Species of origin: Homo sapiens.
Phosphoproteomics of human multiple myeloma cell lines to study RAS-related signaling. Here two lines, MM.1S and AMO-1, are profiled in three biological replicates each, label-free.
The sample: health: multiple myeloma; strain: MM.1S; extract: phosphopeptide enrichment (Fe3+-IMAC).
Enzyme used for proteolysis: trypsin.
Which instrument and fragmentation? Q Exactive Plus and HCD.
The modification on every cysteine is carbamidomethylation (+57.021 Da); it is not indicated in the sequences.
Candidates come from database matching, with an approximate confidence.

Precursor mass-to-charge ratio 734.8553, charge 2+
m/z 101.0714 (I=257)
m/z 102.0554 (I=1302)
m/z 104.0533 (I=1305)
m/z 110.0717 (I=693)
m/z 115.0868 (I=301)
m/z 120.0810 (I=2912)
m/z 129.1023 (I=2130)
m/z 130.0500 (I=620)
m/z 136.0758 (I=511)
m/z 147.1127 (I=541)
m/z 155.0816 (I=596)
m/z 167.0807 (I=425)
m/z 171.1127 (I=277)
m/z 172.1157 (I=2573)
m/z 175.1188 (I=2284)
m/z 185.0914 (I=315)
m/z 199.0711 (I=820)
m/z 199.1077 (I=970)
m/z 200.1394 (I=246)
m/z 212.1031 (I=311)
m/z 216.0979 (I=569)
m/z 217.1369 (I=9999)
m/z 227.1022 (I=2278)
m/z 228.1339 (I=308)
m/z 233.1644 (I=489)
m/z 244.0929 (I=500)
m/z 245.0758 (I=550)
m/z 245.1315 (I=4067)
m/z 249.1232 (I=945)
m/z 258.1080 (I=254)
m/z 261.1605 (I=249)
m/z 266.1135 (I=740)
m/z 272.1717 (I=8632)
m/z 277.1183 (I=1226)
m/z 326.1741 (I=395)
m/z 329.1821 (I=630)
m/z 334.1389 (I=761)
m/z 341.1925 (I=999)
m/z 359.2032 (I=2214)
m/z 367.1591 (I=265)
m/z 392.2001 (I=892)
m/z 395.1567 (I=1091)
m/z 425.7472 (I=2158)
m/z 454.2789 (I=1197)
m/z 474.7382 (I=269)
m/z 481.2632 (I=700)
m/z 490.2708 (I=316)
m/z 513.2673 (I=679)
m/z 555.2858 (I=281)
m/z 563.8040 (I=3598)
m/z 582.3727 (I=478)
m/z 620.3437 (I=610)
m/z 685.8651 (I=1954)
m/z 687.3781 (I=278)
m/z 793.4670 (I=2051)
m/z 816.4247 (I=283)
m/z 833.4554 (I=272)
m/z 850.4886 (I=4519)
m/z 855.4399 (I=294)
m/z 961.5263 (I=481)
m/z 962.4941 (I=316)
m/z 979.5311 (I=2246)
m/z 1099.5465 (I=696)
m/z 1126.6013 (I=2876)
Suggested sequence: MIFEGPNKLS(+79.97)PR - 99%
Modified residues: phosphorylation on S10
Chemical formula: C62H102N17O20PS
Calculated mass: 1467.6945 Da
Intensity explained: 71%
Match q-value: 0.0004
Source protein: Pre-mRNA cleavage complex 2 protein Pcf11 (PCF11, O94913)
Protein positions: 768-779
Neutral mass: 1467.696 Da
Order not fixed by the main ion series: M1-I2, G5-S10
What each peak is:
m/z 101.0714 (I=257) <?>
m/z 102.0554 (I=1302) <immonium E>
m/z 104.0533 (I=1305) <immonium M>
m/z 110.0717 (I=693) <?>
m/z 115.0868 (I=301) <?>
m/z 120.0810 (I=2912) <immonium F>
m/z 129.1023 (I=2130) <?>
m/z 130.0500 (I=620) <?>
m/z 136.0758 (I=511) <?>
m/z 147.1127 (I=541) <?>
m/z 155.0816 (I=596) <internal GP>
m/z 167.0807 (I=425) <?>
m/z 171.1127 (I=277) <?>
m/z 172.1157 (I=2573) <?>
m/z 175.1188 (I=2284) <y1>
m/z 185.0914 (I=315) <?>
m/z 199.0711 (I=820) <?>
m/z 199.1077 (I=970) <?>
m/z 200.1394 (I=246) <?>
m/z 212.1031 (I=311) <internal PN>
m/z 216.0979 (I=569) <?>
m/z 217.1369 (I=9999) <a2>
m/z 227.1022 (I=2278) <?>
m/z 228.1339 (I=308) <?>
m/z 233.1644 (I=489) <internal IF-CO>
m/z 244.0929 (I=500) <?>
m/z 245.0758 (I=550) <?>
m/z 245.1315 (I=4067) <b2>
m/z 249.1232 (I=945) <internal FE-CO>
m/z 258.1080 (I=254) <?>
m/z 261.1605 (I=249) <internal IF>
m/z 266.1135 (I=740) <?>
m/z 272.1717 (I=8632) <y2>
m/z 277.1183 (I=1226) <internal FE>
m/z 326.1741 (I=395) <?>
m/z 329.1821 (I=630) <?>
m/z 334.1389 (I=761) <internal FEG>
m/z 341.1925 (I=999) <y3-H3PO4>
m/z 359.2032 (I=2214) <?>
m/z 367.1591 (I=265) <?>
m/z 392.2001 (I=892) <b3>
m/z 395.1567 (I=1091) <?>
m/z 425.7472 (I=2158) <y8-H3PO4++>
m/z 454.2789 (I=1197) <y4-H3PO4>
m/z 474.7382 (I=269) <y8++>
m/z 481.2632 (I=700) <?>
m/z 490.2708 (I=316) <y9-H3PO4++>
m/z 513.2673 (I=679) <?>
m/z 555.2858 (I=281) <?>
m/z 563.8040 (I=3598) <y10-H3PO4++>
m/z 582.3727 (I=478) <y5-H3PO4>
m/z 620.3437 (I=610) <y11-H3PO4++>
m/z 685.8651 (I=1954) <precursor-H3PO4++>
m/z 687.3781 (I=278) <?>
m/z 793.4670 (I=2051) <y7-H3PO4>
m/z 816.4247 (I=283) <?>
m/z 833.4554 (I=272) <?>
m/z 850.4886 (I=4519) <y8-H3PO4>
m/z 855.4399 (I=294) <?>
m/z 961.5263 (I=481) <?>
m/z 962.4941 (I=316) <?>
m/z 979.5311 (I=2246) <y9-H3PO4>
m/z 1099.5465 (I=696) <?>
m/z 1126.6013 (I=2876) <y10-H3PO4>